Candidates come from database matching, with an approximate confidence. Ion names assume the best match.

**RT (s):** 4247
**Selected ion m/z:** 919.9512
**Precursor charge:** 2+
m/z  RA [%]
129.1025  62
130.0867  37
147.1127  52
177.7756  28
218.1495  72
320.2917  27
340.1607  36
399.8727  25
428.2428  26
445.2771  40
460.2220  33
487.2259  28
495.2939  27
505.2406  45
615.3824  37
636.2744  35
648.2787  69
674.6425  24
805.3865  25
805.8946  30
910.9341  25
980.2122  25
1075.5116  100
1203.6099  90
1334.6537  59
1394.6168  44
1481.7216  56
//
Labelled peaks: 147.1127 is y1 +K, 218.1495 is y2 +A, 445.2771 is y4 +NL, 615.3824 is y6 +AV, 1075.5116 is y10, 1203.6099 is y11 +K, 1334.6537 is y12 +M, 1481.7216 is y13 +F, 805.3865 is y15²⁺ +GA, 505.2406 is b6, 636.2744 is b7 +M, 648.2787 is b13²⁺, 1394.6168 is b14 +V, 129.1025 is y1-H2O, 130.0867 is y1-NH3, 428.2428 is y4-NH3, 340.1607 is b5-H2O, 487.2259 is b6-H2O, 910.9341 is precursor-H2O²⁺, 805.8946 is y15²⁺ isotope
Peptide: TGAGAFMKTDEDAVNLAK
Confidence: 99%
Also possible: none found
Modifications: none
Formula: C78H127N21O28S
Calculated mass: 1837.8880 Da
Mass error: -0.1 ppm
Intensity explained: 84%
Bond coverage: 10 of 17
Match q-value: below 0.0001
Protein match: Pyrimidine-nucleoside phosphorylase (BATR1942_17740, A0ABM5M2R0)

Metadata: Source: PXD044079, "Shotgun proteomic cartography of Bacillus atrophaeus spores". The sample was obtained from Bacillus atrophaeus ATCC 9372. Conditions of this sample: strain: ATCC 9372; material: spores; extract: SDS-PAGE single band, trypsin digest. Proteolytic enzyme: trypsin. Measured on Q Exactive HF.